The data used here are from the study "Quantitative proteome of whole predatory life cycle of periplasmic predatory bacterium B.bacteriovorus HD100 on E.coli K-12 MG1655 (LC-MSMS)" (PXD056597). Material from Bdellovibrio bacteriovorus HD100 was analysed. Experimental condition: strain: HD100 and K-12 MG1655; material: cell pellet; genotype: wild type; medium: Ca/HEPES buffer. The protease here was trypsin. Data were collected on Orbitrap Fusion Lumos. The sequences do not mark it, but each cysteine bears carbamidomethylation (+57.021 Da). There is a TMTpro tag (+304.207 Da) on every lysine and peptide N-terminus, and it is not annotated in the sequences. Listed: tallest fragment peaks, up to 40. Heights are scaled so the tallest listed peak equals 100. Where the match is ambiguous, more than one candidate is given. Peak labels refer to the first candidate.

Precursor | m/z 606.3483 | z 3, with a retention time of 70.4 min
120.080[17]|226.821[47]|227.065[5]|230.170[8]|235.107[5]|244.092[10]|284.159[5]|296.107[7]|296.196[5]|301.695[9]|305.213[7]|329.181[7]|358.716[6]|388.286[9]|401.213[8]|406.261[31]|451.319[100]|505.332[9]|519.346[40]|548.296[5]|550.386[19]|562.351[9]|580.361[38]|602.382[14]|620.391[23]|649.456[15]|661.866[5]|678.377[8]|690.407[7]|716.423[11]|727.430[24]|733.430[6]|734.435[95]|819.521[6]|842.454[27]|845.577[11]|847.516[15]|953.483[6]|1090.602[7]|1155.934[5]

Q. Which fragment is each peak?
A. 451.319 y1, 580.361 y2, 727.430 y3, 842.454 y4, 406.261 b1, 519.346 b2, 620.391 b3, 734.435 b4, 847.516 b5, 1090.602 b7, 562.351 y2-H2O, 953.483 y5-NH3, 602.382 b3-H2O, 716.423 b4-H2O, 819.521 a5, 244.092 int(QD), 329.181 int(ITN), 120.080 imm F, 305.213 whole tag

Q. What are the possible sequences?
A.
#1 TITNLQDFEK [firm, 99%]

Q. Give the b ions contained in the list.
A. b1, b2, b3, b4, b5 and b7.

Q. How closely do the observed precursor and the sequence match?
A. The theoretical value, m/z 606.3482, yields a relative error of +0.2 ppm.

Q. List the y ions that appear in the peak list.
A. y1, y2, y3 and y4.